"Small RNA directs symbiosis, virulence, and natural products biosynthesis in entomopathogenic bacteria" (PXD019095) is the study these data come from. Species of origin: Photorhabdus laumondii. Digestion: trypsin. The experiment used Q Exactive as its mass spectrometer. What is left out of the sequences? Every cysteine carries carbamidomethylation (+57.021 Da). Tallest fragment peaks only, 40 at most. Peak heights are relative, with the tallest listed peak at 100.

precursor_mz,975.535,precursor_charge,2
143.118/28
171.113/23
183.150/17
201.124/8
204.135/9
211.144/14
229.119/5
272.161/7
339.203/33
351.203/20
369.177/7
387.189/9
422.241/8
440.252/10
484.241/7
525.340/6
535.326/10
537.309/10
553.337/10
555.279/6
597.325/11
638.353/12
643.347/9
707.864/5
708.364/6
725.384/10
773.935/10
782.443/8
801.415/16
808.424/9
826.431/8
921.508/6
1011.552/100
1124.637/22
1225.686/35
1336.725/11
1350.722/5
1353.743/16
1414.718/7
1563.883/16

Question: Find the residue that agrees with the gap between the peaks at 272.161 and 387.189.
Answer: The difference is 115.028, which corresponds to aspartate (D), residue mass 115.027.

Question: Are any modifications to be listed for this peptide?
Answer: No, none to report.

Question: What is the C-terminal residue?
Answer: Lysine [K].

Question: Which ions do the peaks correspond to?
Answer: 204.135 [y2 +GK]; 351.203 [y3 +F]; 537.309 [y5 +SV]; 638.353 [y6 +T]; 801.415 [y7 +Y]; 1011.552 [y9 +PI]; 1124.637 [y10 +L]; 1225.686 [y11 +T]; 1353.743 [y12 +Q]; 1563.883 [y14 +PL]; 782.443 [y14^2]; 171.113 [b2 +GI]; 272.161 [b3 +T]; 387.189 [b4 +D]; 484.241 [b5 +P]; 597.325 [b6 +L]; 725.384 [b7 +Q]; 826.431 [b8 +T]; 1336.725 [y12-NH3]; 773.935 [y14-NH3^2]; 369.177 [b4-H2O]; 708.364 [b7-NH3]; 808.424 [b8-H2O]; 921.508 [b9-H2O]; 143.118 [a2]; 183.150 [int(PL-CO)]; 211.144 [int(PL)]; 339.203 [int(PLQ)]; 440.252 [int(PLQT)]; 553.337 [int(PLQTL)]

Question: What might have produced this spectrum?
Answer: {"GITDPLQTLPIYTSVFGK": 0.99}

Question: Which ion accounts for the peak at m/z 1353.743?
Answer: m/z 1353.743 corresponds to y12, i.e. the last 12 residues (QTLPIYTSVFGK), charge 1+.

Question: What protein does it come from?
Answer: Dipeptide and tripeptide permease B (dtpB, A0A6L9JJS6), residues 443 to 460.

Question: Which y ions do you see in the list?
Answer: y2, y3, y5, y6, y7, y9, y10, y11, y12 and y14.